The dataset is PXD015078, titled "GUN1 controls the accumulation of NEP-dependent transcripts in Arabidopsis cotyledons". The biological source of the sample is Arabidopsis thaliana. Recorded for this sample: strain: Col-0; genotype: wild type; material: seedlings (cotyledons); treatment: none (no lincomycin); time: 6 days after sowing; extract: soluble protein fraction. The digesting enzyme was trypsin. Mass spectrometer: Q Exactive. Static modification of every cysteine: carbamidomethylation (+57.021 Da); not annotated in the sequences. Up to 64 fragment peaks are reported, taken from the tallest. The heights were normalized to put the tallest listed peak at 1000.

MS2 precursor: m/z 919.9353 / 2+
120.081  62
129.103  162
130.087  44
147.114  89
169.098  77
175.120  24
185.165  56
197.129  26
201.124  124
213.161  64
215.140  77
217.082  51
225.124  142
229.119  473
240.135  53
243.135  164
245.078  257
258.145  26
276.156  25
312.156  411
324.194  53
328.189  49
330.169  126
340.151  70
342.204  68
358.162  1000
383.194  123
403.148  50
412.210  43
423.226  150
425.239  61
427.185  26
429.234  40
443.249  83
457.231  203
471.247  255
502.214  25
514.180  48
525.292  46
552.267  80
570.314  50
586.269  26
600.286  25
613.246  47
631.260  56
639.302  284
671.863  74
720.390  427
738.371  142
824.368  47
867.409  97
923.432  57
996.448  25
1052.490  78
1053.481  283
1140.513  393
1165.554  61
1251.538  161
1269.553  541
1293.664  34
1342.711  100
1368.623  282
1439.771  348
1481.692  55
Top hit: IDELVESGEEVSEFEK
Assignment confidence: 99%
Error: +5.0 ppm
Intensity explained: 73%
Observed mass: 1837.856 Da
Order taken from the database: I1-D2
Ion assignments:
F immonium	120.08
y1-18	129.10
y1-17	130.09
y1	147.11
internal-LV-28	185.17
a2	201.12
internal-LV	213.16
internal-EL-28	215.14
internal-ES	217.08
internal-EL-18	225.12
b2	229.12
internal-EL	243.14
internal-DE	245.08
y2-18	258.15
y2	276.16
internal-ELV-18	324.19
a3	330.17
b3-18	340.15
internal-ELV	342.20
b3	358.16
internal-ESGE	403.15
y3	423.23
internal-LVES	429.23
a4	443.25
internal-DELV	457.23
b4	471.25
y4	552.27
b5	570.31
y5	639.30
y6	738.37
y7	867.41
y8	996.45
y9	1053.48
y10	1140.51
y11-18	1251.54
y11	1269.55
y12	1368.62
y13	1481.69